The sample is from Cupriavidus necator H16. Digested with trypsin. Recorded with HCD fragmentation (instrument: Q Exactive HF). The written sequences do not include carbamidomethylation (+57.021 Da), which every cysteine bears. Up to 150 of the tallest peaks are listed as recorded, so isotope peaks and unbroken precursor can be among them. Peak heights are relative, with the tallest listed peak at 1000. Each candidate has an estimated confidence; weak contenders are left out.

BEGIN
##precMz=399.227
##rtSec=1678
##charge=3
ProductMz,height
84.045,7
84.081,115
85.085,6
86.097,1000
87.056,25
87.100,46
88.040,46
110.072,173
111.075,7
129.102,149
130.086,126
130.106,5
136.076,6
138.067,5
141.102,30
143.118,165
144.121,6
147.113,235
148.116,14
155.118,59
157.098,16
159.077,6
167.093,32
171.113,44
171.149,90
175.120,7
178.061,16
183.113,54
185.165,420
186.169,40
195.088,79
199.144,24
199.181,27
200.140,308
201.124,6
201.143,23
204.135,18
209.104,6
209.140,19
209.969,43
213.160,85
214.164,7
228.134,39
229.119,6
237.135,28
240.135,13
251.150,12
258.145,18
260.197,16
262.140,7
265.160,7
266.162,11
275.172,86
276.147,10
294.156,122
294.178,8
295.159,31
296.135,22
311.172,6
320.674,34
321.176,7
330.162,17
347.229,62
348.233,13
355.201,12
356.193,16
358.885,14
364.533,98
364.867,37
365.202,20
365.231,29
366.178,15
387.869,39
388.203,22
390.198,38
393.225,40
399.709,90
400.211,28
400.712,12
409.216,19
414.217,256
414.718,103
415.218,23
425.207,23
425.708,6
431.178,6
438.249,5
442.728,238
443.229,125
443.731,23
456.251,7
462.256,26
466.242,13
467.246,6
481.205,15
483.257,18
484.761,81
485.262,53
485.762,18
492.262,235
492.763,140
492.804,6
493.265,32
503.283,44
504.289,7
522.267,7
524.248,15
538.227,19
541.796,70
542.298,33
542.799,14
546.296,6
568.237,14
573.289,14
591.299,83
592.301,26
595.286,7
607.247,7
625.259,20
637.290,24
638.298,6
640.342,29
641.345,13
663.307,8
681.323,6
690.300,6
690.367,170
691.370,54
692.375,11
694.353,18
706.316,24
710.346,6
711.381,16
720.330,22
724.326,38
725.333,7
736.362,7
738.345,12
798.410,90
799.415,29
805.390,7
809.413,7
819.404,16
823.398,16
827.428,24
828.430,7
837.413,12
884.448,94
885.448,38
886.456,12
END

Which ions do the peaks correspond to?
y1 147.113 | y2 260.197 | y3 347.229 | y4 462.256 | y5 591.299 | y6 690.367 | y7 827.428 | y7^2+ 414.217 | y8 884.448 | y8^2+ 442.728 | y9^2+ 492.262 | y10^2+ 541.796 | b2 213.160 | y1-H2O 129.102 | y1-NH3 130.086 | y5-H2O 573.289 | y7-H2O 809.413 | y9-H2O^2+ 483.257 | a2 185.165 | p-H2O^3+ 393.225 | internal VG 157.098 | internal GH-CO 167.093 | internal VV-CO 171.149 | internal SI-H2O 183.113 | internal GH 195.088 | internal VV 199.144 | internal SI 201.124 | internal HV-CO 209.140 | internal VE 229.119 | internal HV 237.135 | internal VGH 294.156 | internal HVE 366.178 | internal VEDS 431.178 | internal HVED 481.205 | imm E-H2O 84.045 | imm K-NH3 84.081 | imm L/I 86.097 | imm D 88.040 | imm H 110.072 | imm K-NH3 M+1 85.085 | imm L/I M+1 87.100 | imm H M+1 111.075 | y1-H2O M+1 130.106 | y1 M+1 148.116 | a2 M+1 186.169 | b2 M+1 214.164 | internal VGH M+1 295.159 | y3 M+1 348.233 | y7^2+ M+1 414.718 | y7^2+ M+2 415.218 | y8^2+ M+1 443.229 | y8^2+ M+2 443.731 | y9^2+ M+1 492.763 | y9^2+ M+2 493.265 | y10^2+ M+1 542.298 | y10^2+ M+2 542.799 | y5 M+1 592.301 | y6 M+1 691.370 | y6 M+2 692.375 | y7 M+1 828.430 | y8 M+1 885.448 | y8 M+2 886.456

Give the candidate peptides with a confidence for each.
1) LVVGHVEDSIK: 99%
Likely co-fragmented peptide: NIGISAHIDAGK/3 at m/z 399.22, with y2 204.135 | b2 228.134 | y3 275.172 | y4 390.198 | y5 503.283 | y6 640.342 | y7 711.381 | y8 798.410